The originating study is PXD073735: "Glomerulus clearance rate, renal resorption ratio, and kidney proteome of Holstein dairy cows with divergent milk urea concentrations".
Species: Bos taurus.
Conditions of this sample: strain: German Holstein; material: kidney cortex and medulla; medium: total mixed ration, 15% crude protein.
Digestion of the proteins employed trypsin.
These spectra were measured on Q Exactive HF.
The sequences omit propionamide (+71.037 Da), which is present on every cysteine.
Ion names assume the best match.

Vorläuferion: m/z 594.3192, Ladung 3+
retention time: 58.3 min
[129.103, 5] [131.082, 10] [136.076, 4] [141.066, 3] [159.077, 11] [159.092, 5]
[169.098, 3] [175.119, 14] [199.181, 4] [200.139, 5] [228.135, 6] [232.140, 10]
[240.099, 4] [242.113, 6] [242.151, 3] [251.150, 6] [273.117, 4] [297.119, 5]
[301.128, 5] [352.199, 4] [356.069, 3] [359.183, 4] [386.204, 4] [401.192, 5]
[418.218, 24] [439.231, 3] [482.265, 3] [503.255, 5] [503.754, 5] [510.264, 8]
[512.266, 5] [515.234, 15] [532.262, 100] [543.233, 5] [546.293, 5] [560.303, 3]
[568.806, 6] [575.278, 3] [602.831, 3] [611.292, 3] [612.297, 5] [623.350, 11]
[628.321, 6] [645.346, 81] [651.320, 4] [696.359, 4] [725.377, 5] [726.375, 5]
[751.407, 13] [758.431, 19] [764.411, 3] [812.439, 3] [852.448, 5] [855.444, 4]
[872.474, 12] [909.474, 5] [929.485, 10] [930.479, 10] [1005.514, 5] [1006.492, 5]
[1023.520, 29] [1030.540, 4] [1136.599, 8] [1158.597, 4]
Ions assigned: 131.082: a2 | 141.066: b2-H2O | 159.077: b2 | 159.092: imm W | 175.119: y1 | 200.139: int(NL-CO) | 228.135: int(NL) | 232.140: y2 | 242.113: b3-H2O | 242.151: int(LQ) | 251.150: int(LH) | 273.117: int(TGN) | 301.128: int(NW) | 352.199: int(TLH) | 386.204: int(TGNL) | 401.192: y3-NH3 | 418.218: y3 | 439.231: int(STLH) | 503.255: b10-H2O²⁺ | 503.754: b10-NH3²⁺ | 510.264: b5 | 512.266: b10²⁺ | 515.234: y4-NH3 | 532.262: y4 | 568.806: b11²⁺ | 623.350: b6 | 628.321: y5-NH3 | 645.346: y5 | 696.359: y12-NH3²⁺ | 751.407: b7 | 758.431: y6 | 852.448: b8 | 855.444: y15²⁺ | 872.474: y7 | 909.474: b9 | 929.485: y8 | 1005.514: b10-H2O | 1006.492: b10-NH3 | 1023.520: b10 | 1030.540: y9 | 1136.599: b11 | 1158.597: y10
Call: ASTLHLQTGNLLNWGR (prob. 0.99)
Molecular formula: C78H125N25O23
Calculated monoisotopic mass: 1779.9380 Da
Error: -1.3 ppm
Bonds covered: 13 of 15
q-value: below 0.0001
Protein: Glutamate--cysteine ligase regulatory subunit (GCLM, Q2T9Y6)
Position in protein: 15-30
Precursor neutral mass: 1779.936 Da